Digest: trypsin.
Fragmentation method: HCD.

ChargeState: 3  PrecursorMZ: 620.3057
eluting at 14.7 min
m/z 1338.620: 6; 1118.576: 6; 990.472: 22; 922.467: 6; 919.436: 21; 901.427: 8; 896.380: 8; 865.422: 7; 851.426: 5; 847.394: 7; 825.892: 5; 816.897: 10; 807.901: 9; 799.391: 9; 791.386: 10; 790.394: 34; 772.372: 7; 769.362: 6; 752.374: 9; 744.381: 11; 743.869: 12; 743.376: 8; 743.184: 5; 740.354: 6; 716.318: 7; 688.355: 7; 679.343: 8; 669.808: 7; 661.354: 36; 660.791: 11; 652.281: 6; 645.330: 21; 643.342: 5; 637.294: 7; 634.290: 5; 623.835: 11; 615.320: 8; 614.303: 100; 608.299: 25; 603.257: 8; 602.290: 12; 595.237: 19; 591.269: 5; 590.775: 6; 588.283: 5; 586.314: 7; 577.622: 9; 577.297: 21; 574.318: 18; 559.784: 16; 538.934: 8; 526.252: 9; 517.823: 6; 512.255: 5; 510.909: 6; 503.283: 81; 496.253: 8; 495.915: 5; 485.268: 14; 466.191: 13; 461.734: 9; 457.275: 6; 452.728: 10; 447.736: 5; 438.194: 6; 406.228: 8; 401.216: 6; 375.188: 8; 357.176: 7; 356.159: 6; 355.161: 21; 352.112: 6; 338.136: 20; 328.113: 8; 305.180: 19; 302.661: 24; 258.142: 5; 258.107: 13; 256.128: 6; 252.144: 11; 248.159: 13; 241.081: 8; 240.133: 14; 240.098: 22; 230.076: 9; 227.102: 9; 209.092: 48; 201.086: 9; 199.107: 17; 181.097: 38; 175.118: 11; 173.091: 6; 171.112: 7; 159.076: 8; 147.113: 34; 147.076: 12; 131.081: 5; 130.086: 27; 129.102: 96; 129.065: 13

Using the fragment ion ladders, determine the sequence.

Precursor: m/z 620.3057; charge: 3+; neutral mass: 1857.895 Da.

y series (read from the C-terminus; start 19.018, water plus a proton):
y1 147.113: +128.095 = K
y2 248.159: +101.046 = T
y3 305.180: +57.021 = G
y4 406.228: +101.048 = T
y5 503.283: +97.055 = P
y6 574.318: +71.035 = A
y7 661.354: +87.036 = S
y8 790.394: +129.040 = E
y9 919.436: +129.042 = E
y10 990.472: +71.036 = A
y11 1118.576: +128.104 = K
Mass difference, last y ion to MH+: 740.33 = a gap that this step does not resolve

That gives [740.33 Da]KAEESAPTGTK; these steps do not settle the rest.

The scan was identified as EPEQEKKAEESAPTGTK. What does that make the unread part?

740.33: EPEQEK, 740.334 by calculation
The whole peptide comes to 1857.896 Da, against 1857.895 measured.

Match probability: 99%
Assignments: 129.102 is y(1)-H2O, 130.086 is y(1)-NH3, 131.081 is internal SA-CO, 147.113 is y(1), 159.076 is internal SA, 173.091 is internal AE-CO, 199.107 is a(2), 201.086 is internal AE, 209.092 is b(2)-H2O, 227.102 is b(2), 240.098 is internal EQ-H2O, 240.133 is internal EK-H2O, 248.159 is y(2), 252.144 is y(5)++, 256.128 is internal SAP, 258.107 is internal EQ, 258.142 is internal EK, 305.180 is y(3), 338.136 is b(3)-H2O, 355.161 is internal PEQ, 357.176 is internal SAPT, 406.228 is y(4), 457.275 is internal EKKA, 461.734 is b(8)-H2O++, 466.191 is b(4)-H2O, 485.268 is y(5)-H2O, 503.283 is y(5), 526.252 is b(9)-H2O++, 559.784 is y(11)++, 574.318 is y(6), 590.775 is b(10)-H2O++, 591.269 is b(10)-NH3++, 595.237 is b(5)-H2O, 614.303 is prec-H2O+++, 615.320 is y(12)-NH3++, 623.835 is y(12)++, 634.290 is b(11)-H2O++, 643.342 is y(7)-H2O, 661.354 is y(7), 669.808 is b(12)-H2O++, 679.343 is y(13)-H2O++, 688.355 is y(13)++, 743.376 is y(14)-H2O++, 743.869 is y(14)-NH3++, 752.374 is y(14)++, 769.362 is b(14)-NH3++, 772.372 is y(8)-H2O, 790.394 is y(8), 807.901 is y(15)-H2O++, 816.897 is y(15)++, 851.426 is b(7)-H2O, 865.422 is y(16)++, 901.427 is y(9)-H2O, 919.436 is y(9), 922.467 is b(8)-H2O, 990.472 is y(10), 1118.576 is y(11), 1338.620 is b(12)-H2O